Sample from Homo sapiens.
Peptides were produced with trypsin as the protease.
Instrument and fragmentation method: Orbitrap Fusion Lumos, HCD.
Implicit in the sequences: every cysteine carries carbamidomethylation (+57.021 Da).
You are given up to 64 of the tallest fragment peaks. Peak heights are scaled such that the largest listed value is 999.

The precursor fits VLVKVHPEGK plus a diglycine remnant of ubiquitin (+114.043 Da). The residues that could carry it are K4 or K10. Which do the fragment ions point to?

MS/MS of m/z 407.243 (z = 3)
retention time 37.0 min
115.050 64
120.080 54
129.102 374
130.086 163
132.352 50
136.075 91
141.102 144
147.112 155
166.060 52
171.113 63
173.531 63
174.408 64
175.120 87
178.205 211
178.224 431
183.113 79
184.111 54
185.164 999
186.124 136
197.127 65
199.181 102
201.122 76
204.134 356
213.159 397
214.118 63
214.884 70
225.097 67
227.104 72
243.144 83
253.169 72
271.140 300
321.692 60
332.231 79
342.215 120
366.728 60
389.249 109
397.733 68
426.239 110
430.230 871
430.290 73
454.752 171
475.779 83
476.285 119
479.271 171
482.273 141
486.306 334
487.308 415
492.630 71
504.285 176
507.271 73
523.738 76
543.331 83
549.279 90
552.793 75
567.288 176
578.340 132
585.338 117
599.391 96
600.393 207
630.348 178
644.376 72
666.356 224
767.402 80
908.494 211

It is on K4, making the peptide VLVK[GG]VHPEGK. y2 at 204.134, y4 at 430.230 and y6 at 666.356 can be explained by K4 but not by K10.

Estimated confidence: high, 99%
Marked peaks: 129.10 -> y1-18; 130.09 -> y1-17; 147.11 -> y1; 185.16 -> a2; 186.12 -> y2-18; 204.13 -> y2; 213.16 -> b2; 430.23 -> y4; 454.75 -> y7(2+); 479.27 -> internal K[GG]VH; 504.29 -> y8(2+); 549.28 -> y5-18; 567.29 -> y5; 578.34 -> internal VK[GG]VH; 666.36 -> y6; 908.49 -> y7